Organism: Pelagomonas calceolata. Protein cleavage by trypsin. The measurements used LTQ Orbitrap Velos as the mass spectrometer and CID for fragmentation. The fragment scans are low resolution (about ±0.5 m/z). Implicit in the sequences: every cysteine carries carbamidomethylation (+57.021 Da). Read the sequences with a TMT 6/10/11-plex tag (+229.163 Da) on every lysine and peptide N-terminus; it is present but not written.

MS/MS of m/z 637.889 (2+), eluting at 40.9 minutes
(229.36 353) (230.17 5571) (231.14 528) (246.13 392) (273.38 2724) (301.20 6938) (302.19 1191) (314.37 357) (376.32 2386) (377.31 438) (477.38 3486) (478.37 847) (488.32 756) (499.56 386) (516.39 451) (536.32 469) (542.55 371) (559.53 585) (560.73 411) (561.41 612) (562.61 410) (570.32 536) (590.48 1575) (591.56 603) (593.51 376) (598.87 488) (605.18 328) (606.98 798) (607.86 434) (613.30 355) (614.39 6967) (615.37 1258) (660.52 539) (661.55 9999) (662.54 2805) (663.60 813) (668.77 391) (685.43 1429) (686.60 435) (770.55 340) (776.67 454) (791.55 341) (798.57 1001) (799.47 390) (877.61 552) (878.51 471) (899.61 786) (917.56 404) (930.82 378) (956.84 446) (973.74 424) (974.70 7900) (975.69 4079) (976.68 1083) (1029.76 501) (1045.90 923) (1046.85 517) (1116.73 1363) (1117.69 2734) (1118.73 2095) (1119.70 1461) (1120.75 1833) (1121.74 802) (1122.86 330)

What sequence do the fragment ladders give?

A precursor at m/z 637.889 with charge 2+ means a neutral mass of 1273.763 Da.

The y ladder begins at 19.018 (water plus a proton) and is read from the C-terminus:
y1 376.32: +357.30 = K(+229.16)
y2 477.38: +101.06 = T
y3 590.48: +113.10 = L/I
y4 661.55: +71.07 = A
y5 776.67: +115.12 = D
y6 877.61: +100.94 = T
y7 974.70: +97.09 = P
Whole peptide (MH+) minus the last y ion: 300.07 = A with the terminal +229.16

b ladder as read from the N-terminus, with a proton (1.007) as the base:
b1 301.20: +300.19 = A with the terminal +229.16
b? 614.39: +313.19 = residues not identified by this step
b? 685.43: +71.04 = A
b? 798.57: +113.14 = L/I
b? 899.61: +101.04 = T
MH+ minus water minus the last b ion: 357.15 = K(+229.16)

Peptide matched to the spectrum: APTDALTK, computed mass 1273.765 Da. The masses do not tell L from I, so that choice is not read from the ladders.

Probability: 0.99
Peak identities: a1 273.38, b1 301.20, y1 376.32, y1 13C 377.31, y2 477.38, y2 13C 478.37, y3 590.48, y3 13C 591.56, b4 614.39, b4 13C 615.37, y4 661.55, y4 13C 662.54, b5 685.43, b5 13C 686.60, a6 770.55, y5 776.67, b6 798.57, b6 13C 799.47, y6 877.61, b7 899.61, y7 974.70, y7 13C 975.69